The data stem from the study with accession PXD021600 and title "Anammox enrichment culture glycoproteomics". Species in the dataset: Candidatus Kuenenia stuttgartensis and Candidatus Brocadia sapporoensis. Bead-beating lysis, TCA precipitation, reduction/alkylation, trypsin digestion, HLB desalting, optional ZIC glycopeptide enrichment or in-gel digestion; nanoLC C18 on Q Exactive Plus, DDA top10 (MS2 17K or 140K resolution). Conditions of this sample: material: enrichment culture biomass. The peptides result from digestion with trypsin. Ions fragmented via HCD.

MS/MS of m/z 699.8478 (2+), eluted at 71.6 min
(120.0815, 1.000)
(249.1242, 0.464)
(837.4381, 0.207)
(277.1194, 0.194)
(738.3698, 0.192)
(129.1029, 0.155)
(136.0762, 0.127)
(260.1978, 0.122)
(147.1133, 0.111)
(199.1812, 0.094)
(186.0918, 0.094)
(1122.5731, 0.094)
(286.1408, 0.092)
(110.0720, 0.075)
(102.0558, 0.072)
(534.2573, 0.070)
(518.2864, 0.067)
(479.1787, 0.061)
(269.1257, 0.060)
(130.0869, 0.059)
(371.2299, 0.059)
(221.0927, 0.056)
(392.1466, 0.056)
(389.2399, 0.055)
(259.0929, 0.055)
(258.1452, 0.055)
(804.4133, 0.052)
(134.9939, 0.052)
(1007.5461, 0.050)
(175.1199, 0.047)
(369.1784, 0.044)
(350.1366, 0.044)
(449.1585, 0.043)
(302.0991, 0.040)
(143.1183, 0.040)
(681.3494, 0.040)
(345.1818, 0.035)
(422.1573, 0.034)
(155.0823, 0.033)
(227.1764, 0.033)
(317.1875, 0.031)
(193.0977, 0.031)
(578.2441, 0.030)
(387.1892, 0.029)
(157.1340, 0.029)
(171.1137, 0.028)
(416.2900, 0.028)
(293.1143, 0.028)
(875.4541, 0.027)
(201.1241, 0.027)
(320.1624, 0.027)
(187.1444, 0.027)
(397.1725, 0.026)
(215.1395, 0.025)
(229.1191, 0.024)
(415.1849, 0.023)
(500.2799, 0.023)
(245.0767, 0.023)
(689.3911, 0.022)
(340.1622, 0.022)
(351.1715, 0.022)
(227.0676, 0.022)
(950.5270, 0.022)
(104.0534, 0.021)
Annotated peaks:
147.1133: y(1)
260.1978: y(2)
389.2399: y(3)
518.2864: y(4)
681.3494: y(5)
738.3698: y(6)
837.4381: y(7)
950.5270: y(8)
1007.5461: y(9)
1122.5731: y(10)
277.1194: b(2)
392.1466: b(3)
129.1029: y(1)-H2O
130.0869: y(1)-NH3
371.2299: y(3)-H2O
249.1242: a(2)
143.1183: int(GI-CO)
171.1137: int(GI)
193.0977: int(GY-CO)
221.0927: int(GY)
227.0676: int(ED-H2O)
245.0767: int(ED)
259.0929: int(EE)
286.1408: int(DGI)
293.1143: int(YE)
302.0991: int(EDG)
320.1624: int(VGY)
350.1366: int(GYE)
415.1849: int(EDGI)
422.1573: int(YEE)
479.1787: int(GYEE)
102.0558: immonium E
120.0815: immonium F
136.0762: immonium Y
Best match: FEDGIVGYEELK
Confidence: near certain
Molecular formula: C64H95N13O22
Calculated mass: 1397.6715 Da
Intensity explained: 76%
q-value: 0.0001
Protein match: Flagellar assembly factor FliW (fliW, Q1Q2S4)
Residues: 27-38
Residues whose order the peaks leave open: F1-E2